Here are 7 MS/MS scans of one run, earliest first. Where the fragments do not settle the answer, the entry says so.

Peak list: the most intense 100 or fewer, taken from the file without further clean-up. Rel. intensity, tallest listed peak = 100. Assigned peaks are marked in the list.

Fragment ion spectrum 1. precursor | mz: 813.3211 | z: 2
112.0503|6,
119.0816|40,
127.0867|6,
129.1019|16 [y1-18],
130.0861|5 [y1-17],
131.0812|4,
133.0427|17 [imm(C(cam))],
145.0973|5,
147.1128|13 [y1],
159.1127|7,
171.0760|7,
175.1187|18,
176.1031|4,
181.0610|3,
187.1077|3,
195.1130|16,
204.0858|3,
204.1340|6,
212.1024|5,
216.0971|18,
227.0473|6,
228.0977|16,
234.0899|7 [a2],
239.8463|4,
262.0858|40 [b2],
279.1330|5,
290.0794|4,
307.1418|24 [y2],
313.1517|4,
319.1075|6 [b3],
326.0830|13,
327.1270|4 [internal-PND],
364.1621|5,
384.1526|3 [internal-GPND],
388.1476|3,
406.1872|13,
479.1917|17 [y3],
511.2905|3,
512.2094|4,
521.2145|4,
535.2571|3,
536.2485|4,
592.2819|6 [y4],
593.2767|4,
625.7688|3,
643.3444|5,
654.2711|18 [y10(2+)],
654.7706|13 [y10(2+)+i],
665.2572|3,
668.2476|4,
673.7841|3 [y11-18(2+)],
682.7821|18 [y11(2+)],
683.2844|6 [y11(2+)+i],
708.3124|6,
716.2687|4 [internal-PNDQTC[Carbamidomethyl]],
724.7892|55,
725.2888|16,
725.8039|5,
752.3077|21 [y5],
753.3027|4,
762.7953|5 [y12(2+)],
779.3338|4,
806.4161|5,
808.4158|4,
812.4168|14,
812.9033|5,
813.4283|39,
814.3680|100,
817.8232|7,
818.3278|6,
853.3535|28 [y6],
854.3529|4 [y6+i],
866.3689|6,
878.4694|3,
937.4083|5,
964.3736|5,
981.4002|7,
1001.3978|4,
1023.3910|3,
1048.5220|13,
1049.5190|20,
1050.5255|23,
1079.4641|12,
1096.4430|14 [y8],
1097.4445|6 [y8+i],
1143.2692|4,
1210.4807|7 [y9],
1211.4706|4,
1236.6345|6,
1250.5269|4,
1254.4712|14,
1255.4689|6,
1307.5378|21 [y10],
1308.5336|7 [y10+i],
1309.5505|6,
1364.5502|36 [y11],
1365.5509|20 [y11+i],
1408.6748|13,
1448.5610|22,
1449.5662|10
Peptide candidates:
1) TC[Carbamidomethyl]GPNDQTC[Carbamidomethyl]LD[Carbamidomethyl]C[Carbamidomethyl]K	more likely than not

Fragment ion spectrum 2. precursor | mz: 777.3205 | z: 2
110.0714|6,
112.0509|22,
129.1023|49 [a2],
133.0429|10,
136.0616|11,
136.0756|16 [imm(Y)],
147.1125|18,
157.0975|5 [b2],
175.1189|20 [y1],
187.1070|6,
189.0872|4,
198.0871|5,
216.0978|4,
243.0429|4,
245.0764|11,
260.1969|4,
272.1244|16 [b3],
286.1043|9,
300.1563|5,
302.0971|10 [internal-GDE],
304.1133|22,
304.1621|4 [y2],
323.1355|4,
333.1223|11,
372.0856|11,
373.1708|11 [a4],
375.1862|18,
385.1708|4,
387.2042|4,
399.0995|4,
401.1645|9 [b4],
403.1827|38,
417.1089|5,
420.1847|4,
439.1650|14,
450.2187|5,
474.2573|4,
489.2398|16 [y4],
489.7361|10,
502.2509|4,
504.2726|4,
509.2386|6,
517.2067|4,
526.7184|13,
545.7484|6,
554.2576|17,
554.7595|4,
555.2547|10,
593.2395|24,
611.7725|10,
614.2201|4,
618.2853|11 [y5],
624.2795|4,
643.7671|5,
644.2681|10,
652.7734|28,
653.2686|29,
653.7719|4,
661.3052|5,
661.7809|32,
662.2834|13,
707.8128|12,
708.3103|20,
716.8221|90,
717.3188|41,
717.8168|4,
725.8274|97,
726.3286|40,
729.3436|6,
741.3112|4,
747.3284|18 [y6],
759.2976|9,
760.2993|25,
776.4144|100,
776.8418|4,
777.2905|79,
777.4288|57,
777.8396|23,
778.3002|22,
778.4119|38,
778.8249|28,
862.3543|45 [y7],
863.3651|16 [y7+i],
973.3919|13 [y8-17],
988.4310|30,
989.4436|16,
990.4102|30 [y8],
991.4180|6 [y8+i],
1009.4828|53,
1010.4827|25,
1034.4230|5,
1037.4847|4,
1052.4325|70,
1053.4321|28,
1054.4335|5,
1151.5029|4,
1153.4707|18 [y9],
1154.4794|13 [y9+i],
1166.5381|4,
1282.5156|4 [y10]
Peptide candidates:
1) VGDEYQDEEGQER	almost certain
Mods: none | Matched intensity: 18%

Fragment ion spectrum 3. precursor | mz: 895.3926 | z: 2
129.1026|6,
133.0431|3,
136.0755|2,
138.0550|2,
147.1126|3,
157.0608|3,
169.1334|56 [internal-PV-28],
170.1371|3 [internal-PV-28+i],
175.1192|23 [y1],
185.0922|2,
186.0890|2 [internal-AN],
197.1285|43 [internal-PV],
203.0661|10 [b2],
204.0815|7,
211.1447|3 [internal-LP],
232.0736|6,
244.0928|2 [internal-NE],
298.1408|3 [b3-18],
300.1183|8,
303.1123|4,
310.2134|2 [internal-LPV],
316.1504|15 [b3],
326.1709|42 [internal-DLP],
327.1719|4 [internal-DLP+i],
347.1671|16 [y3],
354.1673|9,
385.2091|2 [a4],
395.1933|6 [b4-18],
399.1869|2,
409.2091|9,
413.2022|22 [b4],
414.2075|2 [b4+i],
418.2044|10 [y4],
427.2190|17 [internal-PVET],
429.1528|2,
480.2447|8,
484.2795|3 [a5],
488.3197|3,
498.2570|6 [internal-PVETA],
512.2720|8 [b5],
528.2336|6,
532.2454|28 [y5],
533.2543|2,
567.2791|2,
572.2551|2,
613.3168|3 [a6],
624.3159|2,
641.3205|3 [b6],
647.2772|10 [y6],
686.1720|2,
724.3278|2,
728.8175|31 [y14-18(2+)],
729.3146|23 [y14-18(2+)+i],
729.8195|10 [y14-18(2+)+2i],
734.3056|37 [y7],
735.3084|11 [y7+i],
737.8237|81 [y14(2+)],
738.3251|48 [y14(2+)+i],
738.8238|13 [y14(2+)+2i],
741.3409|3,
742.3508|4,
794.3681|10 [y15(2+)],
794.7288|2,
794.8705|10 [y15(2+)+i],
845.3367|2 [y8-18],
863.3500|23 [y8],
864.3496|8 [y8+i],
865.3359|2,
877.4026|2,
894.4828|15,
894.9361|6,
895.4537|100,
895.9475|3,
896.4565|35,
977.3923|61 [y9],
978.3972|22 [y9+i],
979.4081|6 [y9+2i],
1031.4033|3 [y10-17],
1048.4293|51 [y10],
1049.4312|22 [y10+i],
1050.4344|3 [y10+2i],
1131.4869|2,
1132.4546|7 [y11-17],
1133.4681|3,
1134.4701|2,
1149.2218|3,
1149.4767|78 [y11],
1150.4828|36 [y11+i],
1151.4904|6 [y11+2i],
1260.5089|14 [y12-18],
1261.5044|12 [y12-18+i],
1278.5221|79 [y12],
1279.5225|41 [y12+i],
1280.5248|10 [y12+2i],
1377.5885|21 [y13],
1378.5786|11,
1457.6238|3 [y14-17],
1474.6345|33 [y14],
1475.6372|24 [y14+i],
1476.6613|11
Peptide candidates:
1) SDLPVETANESDNAGDR	almost certain
Mods: none | Matched intensity: 80%

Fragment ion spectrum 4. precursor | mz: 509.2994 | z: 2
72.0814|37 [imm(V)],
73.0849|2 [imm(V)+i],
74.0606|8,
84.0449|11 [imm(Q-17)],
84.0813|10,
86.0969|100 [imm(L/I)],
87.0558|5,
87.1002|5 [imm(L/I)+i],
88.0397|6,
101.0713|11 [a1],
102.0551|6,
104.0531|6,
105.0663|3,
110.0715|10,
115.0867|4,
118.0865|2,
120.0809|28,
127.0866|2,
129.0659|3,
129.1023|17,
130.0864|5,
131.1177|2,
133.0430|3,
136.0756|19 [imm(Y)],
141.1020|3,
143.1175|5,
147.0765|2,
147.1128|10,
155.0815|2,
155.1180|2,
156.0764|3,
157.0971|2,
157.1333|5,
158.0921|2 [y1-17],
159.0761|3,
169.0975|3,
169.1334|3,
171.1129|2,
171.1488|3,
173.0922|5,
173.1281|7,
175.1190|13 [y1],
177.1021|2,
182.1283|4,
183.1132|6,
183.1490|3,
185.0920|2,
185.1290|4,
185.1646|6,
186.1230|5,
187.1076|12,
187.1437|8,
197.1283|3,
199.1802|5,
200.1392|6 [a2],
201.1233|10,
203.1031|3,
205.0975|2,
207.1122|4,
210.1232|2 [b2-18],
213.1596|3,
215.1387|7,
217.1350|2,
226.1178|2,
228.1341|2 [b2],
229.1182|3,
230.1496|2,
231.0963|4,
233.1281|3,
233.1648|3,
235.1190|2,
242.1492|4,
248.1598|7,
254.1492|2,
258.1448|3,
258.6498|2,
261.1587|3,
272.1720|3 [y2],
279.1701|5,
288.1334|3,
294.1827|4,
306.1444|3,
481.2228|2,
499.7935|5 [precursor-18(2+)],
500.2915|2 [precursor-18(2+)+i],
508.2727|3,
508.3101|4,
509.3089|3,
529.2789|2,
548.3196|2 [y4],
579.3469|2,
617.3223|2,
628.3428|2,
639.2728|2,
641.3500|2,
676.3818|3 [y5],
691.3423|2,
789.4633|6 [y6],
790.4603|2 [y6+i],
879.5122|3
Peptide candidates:
1) QVLQLYPR selected as M+1	more likely than not

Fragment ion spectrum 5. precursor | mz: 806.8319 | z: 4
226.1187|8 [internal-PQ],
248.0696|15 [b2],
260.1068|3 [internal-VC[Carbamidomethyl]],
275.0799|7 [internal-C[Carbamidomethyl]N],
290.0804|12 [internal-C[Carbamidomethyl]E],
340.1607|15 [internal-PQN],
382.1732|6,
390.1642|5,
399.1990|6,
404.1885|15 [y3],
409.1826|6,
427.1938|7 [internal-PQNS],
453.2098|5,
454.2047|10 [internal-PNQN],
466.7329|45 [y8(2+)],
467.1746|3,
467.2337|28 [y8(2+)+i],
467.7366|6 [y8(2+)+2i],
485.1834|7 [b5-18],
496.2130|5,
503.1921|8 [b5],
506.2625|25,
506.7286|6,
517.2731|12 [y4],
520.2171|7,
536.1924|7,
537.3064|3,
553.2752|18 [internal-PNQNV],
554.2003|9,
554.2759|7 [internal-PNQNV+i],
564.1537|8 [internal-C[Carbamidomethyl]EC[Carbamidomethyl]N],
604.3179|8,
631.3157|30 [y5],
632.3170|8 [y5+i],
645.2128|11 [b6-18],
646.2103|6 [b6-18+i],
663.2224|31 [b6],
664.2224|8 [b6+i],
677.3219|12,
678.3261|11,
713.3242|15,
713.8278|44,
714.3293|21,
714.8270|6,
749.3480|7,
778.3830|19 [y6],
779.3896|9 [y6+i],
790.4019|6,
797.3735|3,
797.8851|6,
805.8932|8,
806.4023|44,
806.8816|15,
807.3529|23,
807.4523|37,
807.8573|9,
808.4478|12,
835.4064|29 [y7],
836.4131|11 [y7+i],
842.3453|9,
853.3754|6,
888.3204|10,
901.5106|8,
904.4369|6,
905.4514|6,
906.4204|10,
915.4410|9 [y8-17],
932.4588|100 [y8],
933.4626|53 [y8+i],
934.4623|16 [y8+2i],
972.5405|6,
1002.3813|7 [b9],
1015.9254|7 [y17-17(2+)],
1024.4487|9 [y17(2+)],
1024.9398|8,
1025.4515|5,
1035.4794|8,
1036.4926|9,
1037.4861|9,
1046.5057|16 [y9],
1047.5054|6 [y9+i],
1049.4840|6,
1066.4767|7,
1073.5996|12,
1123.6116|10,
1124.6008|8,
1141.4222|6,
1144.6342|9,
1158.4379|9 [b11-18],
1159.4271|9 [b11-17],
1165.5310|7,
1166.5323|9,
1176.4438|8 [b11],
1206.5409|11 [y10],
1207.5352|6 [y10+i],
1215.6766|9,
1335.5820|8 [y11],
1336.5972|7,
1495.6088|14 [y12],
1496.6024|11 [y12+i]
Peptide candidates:
1) SC[Carbamidomethyl]GPTC[Carbamidomethyl]PQNSSPNQNVC[Carbamidomethyl]EC[Carbamidomethyl]NPGFNLNDR selected as M+1	almost certain
Mods: carbamidomethylation on C2, carbamidomethylation on C6, carbamidomethylation on C17 and carbamidomethylation on C19 | Matched intensity: 55%

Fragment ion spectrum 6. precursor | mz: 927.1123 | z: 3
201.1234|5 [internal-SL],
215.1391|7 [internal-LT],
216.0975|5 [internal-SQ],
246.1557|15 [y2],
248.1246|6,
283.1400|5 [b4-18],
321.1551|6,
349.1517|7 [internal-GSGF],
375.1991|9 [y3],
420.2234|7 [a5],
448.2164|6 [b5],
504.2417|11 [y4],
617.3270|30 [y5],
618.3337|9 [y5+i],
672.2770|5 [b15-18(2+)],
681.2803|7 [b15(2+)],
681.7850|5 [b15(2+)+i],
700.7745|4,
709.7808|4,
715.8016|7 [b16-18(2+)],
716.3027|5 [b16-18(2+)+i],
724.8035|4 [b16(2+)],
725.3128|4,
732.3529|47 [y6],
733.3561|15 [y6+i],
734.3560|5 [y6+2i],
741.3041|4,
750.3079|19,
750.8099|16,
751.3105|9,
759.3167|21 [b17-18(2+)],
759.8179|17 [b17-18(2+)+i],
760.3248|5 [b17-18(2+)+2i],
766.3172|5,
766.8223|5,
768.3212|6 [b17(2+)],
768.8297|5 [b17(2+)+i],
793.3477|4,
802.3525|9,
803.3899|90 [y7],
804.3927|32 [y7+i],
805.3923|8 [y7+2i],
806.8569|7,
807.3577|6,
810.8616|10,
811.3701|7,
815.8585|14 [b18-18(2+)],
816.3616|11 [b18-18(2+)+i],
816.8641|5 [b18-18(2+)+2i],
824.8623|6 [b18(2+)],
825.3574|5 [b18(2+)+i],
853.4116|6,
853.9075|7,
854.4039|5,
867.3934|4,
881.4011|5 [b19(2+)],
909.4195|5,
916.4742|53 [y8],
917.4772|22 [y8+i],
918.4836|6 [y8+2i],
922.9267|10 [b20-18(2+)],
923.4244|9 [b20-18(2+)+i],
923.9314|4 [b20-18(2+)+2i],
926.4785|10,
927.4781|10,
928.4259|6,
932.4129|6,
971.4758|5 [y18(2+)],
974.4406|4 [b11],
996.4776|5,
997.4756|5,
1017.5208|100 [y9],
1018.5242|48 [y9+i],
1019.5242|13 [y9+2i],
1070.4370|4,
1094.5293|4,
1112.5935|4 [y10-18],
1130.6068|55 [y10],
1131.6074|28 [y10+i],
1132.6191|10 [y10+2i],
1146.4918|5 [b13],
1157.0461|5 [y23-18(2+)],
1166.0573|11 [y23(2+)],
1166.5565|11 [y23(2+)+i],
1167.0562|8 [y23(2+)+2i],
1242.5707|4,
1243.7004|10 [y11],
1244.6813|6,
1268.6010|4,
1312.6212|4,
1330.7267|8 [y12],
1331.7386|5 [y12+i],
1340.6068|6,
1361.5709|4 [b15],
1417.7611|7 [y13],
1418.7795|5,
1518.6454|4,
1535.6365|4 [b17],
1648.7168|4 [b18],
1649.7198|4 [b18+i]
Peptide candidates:
1) VGSGFGSTGSHGDSQSSLLTLADLEEAR selected as M+1	almost certain
Mods: none | Matched intensity: 80%

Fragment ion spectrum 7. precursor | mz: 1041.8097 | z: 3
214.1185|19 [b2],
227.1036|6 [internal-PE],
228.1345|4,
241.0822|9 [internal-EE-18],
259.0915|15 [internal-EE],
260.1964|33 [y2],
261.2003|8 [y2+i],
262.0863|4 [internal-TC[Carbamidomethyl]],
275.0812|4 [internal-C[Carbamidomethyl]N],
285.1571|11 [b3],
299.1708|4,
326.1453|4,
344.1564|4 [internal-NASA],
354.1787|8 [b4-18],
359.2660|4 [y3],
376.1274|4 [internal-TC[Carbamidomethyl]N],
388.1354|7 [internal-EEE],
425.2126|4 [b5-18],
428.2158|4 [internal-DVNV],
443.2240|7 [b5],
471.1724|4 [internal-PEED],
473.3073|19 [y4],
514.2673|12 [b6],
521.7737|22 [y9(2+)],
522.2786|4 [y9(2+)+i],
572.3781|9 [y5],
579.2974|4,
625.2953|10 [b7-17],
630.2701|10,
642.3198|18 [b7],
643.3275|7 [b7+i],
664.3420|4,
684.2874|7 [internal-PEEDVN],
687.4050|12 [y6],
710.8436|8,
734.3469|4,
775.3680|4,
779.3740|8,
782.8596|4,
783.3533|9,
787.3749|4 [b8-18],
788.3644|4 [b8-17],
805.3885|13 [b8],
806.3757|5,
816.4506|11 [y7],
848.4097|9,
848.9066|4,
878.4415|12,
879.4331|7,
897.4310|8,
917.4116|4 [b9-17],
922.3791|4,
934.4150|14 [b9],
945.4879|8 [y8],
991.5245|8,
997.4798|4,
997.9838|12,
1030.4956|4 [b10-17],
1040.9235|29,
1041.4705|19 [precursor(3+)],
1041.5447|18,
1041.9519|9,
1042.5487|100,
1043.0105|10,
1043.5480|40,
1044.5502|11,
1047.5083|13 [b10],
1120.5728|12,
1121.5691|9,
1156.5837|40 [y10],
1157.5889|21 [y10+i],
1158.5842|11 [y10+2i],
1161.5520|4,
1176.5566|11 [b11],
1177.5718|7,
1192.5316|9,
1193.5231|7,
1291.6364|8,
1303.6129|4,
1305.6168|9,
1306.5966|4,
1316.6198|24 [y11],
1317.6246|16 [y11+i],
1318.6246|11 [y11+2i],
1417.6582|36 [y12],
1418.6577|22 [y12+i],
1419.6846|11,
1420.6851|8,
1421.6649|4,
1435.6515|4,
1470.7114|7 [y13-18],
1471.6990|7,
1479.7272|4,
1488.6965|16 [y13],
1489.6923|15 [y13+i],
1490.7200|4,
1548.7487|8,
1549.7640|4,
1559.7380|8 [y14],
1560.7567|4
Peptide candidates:
1) VNASAAQYELEEEEAATC[Carbamidomethyl]NPEEDVNVLK selected as M+1	almost certain
Mods: carbamidomethylation on C18 | Matched intensity: 55%

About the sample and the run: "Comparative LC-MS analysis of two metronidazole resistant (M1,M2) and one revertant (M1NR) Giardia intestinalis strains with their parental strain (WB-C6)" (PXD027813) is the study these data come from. The material is from Giardia lamblia ATCC 50803. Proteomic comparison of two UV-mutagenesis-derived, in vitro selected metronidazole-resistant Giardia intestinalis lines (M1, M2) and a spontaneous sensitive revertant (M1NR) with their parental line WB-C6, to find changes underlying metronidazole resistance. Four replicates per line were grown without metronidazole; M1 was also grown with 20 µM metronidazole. Trophozoites grown to 80% confluence in TYI-S-33, PBS-washed pellets lysed in octyl glucopyranoside/6 M urea, reduced, alkylated, on-filter trypsin digest; label-free 150 min C18 reversed-phase gradient on Q Exactive Plus Orbitrap. The sample: material: trophozoite cells; medium: TYI-S-33; strain: WB-C6; genotype: parental, metronidazole sensitive. For digestion, trypsin was used. Instrument: Q Exactive Plus (fragmentation by HCD).